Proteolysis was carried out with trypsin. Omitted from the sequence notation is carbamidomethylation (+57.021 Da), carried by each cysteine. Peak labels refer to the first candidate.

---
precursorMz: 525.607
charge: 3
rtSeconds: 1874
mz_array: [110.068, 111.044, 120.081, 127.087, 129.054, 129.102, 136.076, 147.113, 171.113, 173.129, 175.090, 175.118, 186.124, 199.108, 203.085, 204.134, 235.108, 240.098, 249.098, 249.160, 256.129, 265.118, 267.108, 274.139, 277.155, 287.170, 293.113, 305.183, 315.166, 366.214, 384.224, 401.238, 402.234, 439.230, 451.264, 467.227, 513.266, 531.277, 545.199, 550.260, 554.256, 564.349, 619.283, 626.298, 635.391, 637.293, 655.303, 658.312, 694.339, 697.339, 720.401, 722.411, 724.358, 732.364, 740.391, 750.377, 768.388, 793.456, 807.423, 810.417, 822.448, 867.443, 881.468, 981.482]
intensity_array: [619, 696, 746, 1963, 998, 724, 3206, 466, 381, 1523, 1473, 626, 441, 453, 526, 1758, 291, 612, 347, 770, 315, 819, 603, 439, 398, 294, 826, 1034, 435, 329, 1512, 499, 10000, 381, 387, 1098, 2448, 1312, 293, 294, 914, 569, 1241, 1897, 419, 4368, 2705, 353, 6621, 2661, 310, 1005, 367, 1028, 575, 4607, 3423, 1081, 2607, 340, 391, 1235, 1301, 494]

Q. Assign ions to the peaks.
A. 147.113 y1, 204.134 y2, 305.183 y3, 402.234 y4, 531.277 y5, 694.339 y6, 807.423 y7, 467.227 b4, 554.256 b5, 655.303 b6, 768.388 b7, 881.468 b8, 129.102 y1-H2O, 186.124 y2-H2O, 287.170 y3-H2O, 384.224 y4-H2O, 513.266 y5-H2O, 637.293 b6-H2O, 750.377 b7-H2O, 173.129 a2, 439.230 a4, 740.391 a7, 171.113 internal PT-CO, 199.108 internal PT, 249.098 internal EH-H2O, 249.160 internal IY-CO, 256.129 internal PTG, 265.118 internal YE-CO, 267.108 internal EH, 277.155 internal IY, 293.113 internal YE, 136.076 immonium Y

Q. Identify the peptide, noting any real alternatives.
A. SLEHSTIIYEPTGK, confident, 99%
Likely also present: AMEDFNGLAGGHAER (3+), giving 175.118 y1, 203.085 b2, 626.298 y6, 697.339 y7, 810.417 y8, 867.443 y9, 981.482 y10